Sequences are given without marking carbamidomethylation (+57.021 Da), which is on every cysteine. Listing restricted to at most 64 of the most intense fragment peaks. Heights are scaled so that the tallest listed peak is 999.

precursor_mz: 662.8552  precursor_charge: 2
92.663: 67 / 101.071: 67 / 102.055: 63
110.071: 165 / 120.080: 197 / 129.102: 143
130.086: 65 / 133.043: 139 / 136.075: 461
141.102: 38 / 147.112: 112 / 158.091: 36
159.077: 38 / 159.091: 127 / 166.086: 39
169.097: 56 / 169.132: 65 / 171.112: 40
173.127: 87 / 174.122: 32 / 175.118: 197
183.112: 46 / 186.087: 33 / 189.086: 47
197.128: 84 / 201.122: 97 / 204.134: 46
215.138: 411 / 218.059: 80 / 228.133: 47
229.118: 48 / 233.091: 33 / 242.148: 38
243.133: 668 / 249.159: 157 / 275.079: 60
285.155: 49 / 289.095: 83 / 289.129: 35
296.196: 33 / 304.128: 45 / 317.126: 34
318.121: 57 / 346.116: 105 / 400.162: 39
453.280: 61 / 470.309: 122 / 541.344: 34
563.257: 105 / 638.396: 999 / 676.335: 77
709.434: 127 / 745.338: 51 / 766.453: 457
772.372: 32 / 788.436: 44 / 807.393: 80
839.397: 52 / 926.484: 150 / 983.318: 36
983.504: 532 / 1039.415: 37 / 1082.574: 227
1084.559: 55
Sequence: LEVGCGAPAPVVR (prob. 0.99)
Modifications: only the fixed ones; Chemical formula: C57H97N17O17S; Monoisotopic mass: 1323.6969 Da; Bond coverage: 9 of 12; Protein's organism: Homo sapiens; Precursor neutral mass: 1323.696 Da; Peptide ends: one end was not made by the enzyme; Order not shown by the fragments: L1-E2, P10-V12
Fragment annotation:
92.663: 67 <?> / 101.071: 67 <?> / 102.055: 63 <imm(E)>
110.071: 165 <?> / 120.080: 197 <?> / 129.102: 143 <?>
130.086: 65 <?> / 133.043: 139 <imm(C(cam))> / 136.075: 461 <?>
141.102: 38 <internal AP-28> / 147.112: 112 <?> / 158.091: 36 <y1-17>
159.077: 38 <?> / 159.091: 127 <?> / 166.086: 39 <?>
169.097: 56 <internal AP> / 169.132: 65 <internal PV-28> / 171.112: 40 <?>
173.127: 87 <?> / 174.122: 32 <?> / 175.118: 197 <y1>
183.112: 46 <?> / 186.087: 33 <?> / 189.086: 47 <?>
197.128: 84 <internal PV> / 201.122: 97 <internal EV-28> / 204.134: 46 <?>
215.138: 411 <a2> / 218.059: 80 <internal GC> / 228.133: 47 <?>
229.118: 48 <internal EV> / 233.091: 33 <?> / 242.148: 38 <?>
243.133: 668 <b2> / 249.159: 157 <?> / 275.079: 60 <internal GCG>
285.155: 49 <?> / 289.095: 83 <internal CGA> / 289.129: 35 <?>
296.196: 33 <internal PVV> / 304.128: 45 <?> / 317.126: 34 <internal VGC>
318.121: 57 <?> / 346.116: 105 <internal GCGA> / 400.162: 39 <?>
453.280: 61 <y4-17> / 470.309: 122 <y4> / 541.344: 34 <y5>
563.257: 105 <?> / 638.396: 999 <y6> / 676.335: 77 <?>
709.434: 127 <y7> / 745.338: 51 <?> / 766.453: 457 <y8>
772.372: 32 <?> / 788.436: 44 <?> / 807.393: 80 <?>
839.397: 52 <?> / 926.484: 150 <y9> / 983.318: 36 <?>
983.504: 532 <y10> / 1039.415: 37 <?> / 1082.574: 227 <y11>
1084.559: 55 <?>

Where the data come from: Taxonomy: Homo sapiens. Recorded for this sample: material: saliva. The sample was digested using trypsin. Fragmentation by HCD; spectra measured on Q Exactive.